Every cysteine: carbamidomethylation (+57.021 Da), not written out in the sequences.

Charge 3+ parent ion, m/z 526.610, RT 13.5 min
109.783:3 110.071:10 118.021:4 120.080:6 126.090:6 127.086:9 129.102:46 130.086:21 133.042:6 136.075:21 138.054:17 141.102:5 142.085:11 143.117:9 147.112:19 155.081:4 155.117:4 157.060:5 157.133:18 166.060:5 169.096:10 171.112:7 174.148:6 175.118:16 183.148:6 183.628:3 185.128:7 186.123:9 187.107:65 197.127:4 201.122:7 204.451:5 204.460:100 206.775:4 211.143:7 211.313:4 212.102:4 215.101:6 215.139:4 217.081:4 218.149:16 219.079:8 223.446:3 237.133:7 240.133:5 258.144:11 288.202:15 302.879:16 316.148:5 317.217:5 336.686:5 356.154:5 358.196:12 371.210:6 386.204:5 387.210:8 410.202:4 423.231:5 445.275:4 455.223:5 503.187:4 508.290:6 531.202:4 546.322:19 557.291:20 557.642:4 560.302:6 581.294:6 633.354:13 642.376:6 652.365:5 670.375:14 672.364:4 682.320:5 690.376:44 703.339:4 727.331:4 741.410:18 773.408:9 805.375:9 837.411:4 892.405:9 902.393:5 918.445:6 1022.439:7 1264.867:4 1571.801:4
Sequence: [Acetyl]-KSEIGIAM[Oxidation]GSGTAVAK
Est. probability: 80%
Alternatives: K[Acetyl]SEIGIAM[Oxidation]GSGTAVAK (20%)
Source protein: Sarcoplasmic/endoplasmic reticulum calcium ATPase 2 (Atp2a2, O55143)
Protein's organism: Mus musculus
Neutral mass: 1576.808 Da
Labelled peaks (first sequence): y1-H2O+ = 129.102; y1-NH3+ = 130.086; a1+ = 143.117; y1+ = 147.112; b1+ = 171.112; y2-NH3+ = 201.122; y2+ = 218.149; b2-H2O+ = 240.133; b2+ = 258.144; y3+ = 317.217; y8-H2O++ = 336.686; b7++ = 371.210; y9-H2O++ = 410.202; y6+ = 546.322; b5+ = 557.291; y7+ = 633.354; a6+ = 642.376; b6-H2O+ = 652.365; b6+ = 670.375; y8-H2O+ = 672.364; y8+ = 690.376; b7+ = 741.410; y9-CH4SO+ = 773.408; y9+ = 837.411

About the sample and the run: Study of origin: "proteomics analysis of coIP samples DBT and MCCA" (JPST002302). This sample is of Mus musculus origin. Experimental condition: genotype: wild type; treatment: anti-DBT antibody pull-down. Digestion enzyme: trypsin. The mass spectrometer used was Q Exactive, with HCD as the fragmentation method.